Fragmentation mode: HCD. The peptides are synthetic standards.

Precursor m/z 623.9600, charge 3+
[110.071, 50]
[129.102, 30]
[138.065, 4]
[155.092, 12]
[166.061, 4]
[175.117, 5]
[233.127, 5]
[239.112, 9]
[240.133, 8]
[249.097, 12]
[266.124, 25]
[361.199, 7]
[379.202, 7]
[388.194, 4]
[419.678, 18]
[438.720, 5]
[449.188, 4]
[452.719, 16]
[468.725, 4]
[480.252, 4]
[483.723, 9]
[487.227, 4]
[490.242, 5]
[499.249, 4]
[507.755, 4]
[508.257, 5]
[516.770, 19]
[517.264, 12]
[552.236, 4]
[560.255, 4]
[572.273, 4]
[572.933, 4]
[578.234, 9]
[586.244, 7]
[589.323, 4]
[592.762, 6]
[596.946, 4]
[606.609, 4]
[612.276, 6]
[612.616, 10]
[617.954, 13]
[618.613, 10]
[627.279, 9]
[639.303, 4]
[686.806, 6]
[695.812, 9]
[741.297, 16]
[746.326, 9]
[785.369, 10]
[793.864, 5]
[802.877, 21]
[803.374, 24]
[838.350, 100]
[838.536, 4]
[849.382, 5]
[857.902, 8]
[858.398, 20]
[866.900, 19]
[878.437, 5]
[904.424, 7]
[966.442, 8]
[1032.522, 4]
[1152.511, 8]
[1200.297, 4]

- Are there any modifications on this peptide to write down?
  Yes, this peptide has carbamidomethylation on C13.

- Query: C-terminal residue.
  R (arginine).

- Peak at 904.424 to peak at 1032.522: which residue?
  Subtraction gives 128.098, which matches the residue mass of lysine (K) (128.095).

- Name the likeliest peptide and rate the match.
  HQITHTGEKPYEC(cam)NR
Assignment confidence: secure

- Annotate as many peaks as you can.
  175.12: y1
449.19: y3
578.23: y4
741.30: y5
838.35: y6
419.68: y6(2+)
966.44: y7
483.72: y7(2+)
1152.51: y9
627.28: y10(2+)
695.81: y11(2+)
746.33: y12(2+)
802.88: y13(2+)
866.90: y14(2+)
266.12: b2
379.20: b3
480.25: b4
388.19: b7(2+)
904.42: b8
452.72: b8(2+)
1032.52: b9
516.77: b9(2+)
686.81: y11-18(2+)
793.86: y13-18(2+)
857.90: y14-18(2+)
858.40: y14-17(2+)
249.10: b2-17
361.20: b3-18
507.76: b9-18(2+)
508.26: b9-17(2+)
617.95: parent-18(3+)
239.11: internal-TH
110.07: immonium H
803.37: y13(2+) M+1

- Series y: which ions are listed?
  y1, y3, y4, y5, y6, y7, y9, y10, y11, y12, y13 and y14.

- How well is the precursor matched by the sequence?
  m/z calculated: 623.9602. Resulting error: -0.3 ppm.

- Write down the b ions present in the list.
  b2, b3, b4, b7, b8 and b9.

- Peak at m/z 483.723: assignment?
  Peak at m/z 483.723, assigned y7(2+): the last 7 residues (KPYECNR), charge 2+.